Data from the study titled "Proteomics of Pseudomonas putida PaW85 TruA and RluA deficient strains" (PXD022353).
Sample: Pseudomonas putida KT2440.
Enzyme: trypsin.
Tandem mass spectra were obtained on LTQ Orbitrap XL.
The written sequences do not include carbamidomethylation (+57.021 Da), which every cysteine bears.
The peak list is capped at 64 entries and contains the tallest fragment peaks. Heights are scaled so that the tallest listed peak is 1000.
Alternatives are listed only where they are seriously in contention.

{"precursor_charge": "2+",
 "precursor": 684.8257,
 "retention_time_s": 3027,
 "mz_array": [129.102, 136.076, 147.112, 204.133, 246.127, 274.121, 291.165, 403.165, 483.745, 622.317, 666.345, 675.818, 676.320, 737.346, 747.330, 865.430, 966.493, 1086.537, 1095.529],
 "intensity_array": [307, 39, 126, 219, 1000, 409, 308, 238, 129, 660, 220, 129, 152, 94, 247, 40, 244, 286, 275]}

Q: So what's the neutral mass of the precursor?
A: By the relation M = (m/z − 1.00728) × 2, M is 1367.637 Da.

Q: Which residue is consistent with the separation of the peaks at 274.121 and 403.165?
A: For a gap of 129.044, the match is glutamate (E), with residue mass 129.043.

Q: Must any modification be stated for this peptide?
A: The answer is no.

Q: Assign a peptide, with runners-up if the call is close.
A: CLETKDPYASGK (99%)

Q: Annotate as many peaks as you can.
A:
m/z 129.102: y1-H2O
m/z 136.076: imm. Y
m/z 147.112: y1
m/z 204.133: y2
m/z 246.127: a2
m/z 274.121: b2
m/z 291.165: y3
m/z 403.165: b3
m/z 483.745: y9 2+
m/z 622.317: y6
m/z 675.818: parent-H2O 2+
m/z 676.320: parent-H2O 2+ M+1
m/z 737.346: y7
m/z 747.330: b6
m/z 865.430: y8
m/z 966.493: y9
m/z 1095.529: y10

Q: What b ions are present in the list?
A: b2, b3 and b6.

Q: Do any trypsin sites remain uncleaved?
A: 1 altogether: after K5.

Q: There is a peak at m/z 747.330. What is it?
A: m/z 747.330, ion b6, the first 6 residues (CLETKD), charge 1+.